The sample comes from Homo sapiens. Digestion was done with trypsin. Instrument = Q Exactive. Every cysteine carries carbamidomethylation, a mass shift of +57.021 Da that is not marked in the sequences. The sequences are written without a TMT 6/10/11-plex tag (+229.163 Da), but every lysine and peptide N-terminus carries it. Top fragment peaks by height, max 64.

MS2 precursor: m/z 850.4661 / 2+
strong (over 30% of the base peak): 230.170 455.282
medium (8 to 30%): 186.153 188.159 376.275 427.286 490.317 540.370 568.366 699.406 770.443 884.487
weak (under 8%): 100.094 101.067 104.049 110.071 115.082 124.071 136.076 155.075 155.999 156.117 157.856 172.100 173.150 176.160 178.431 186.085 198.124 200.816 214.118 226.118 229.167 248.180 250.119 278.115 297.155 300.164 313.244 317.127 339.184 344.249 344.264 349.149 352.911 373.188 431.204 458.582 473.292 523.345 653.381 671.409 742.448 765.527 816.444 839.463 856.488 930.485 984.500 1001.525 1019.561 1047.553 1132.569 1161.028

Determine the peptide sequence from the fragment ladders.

The uncharged mass of the precursor at m/z 850.4661 (2+) is 1698.918 Da.

y ladder, starting at 19.018 for water plus a proton, read from the C-terminus:
y1 376.275: +357.257 = K(+229.16)
y2 490.317: +114.042 = N
y3 653.381: +163.064 = Y
y4 816.444: +163.063 = Y
y5 930.485: +114.041 = N
y6 1001.525: +71.040 = A
y7 1132.569: +131.044 = M
Delta mass, final y ion to intact peptide (MH+): 567.36 = residues left unassigned

Start at 1.007 (a proton) and follow the b series from the N-terminus:
b2 455.282: +454.275 = tentatively P + Q, after taking off the terminal +229.16, order unknown
b3 568.366: +113.084 = L/I
b4 699.406: +131.040 = M
b5 770.443: +71.037 = A
b6 884.487: +114.044 = N
b7 1047.553: +163.066 = Y
Delta mass, final b ion to full peptide (MH+ minus water): 634.36 = residues left unassigned

Reading, N- to C-terminus: <gap 454.275>LMANYYNK (unresolved stretches are given as masses). L = Leu or Ile.

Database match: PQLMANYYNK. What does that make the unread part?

Gap 454.275 -> [TMT6plex]-PQ (454.274)
Whole peptide: calculated 1698.917 Da, measured 1698.918.

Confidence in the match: 0.99
Marked peaks: imm(Y) at 136.076, internal AN at 186.085, tag ion at 230.170, internal NY-CO at 250.119, internal NY at 278.115, internal MAN at 317.127, internal ANY at 349.149, internal QLM at 373.188, y1 at 376.275, a2 at 427.286, b2 at 455.282, y2-NH3 at 473.292, y2 at 490.317, a3 at 540.370, b3 at 568.366, y3 at 653.381, a4 at 671.409, b4 at 699.406, a5 at 742.448, b5 at 770.443, y4 at 816.444, a6 at 856.488, b6 at 884.487, y5 at 930.485, y6-NH3 at 984.500, y6 at 1001.525, a7 at 1019.561, b7 at 1047.553, y7 at 1132.569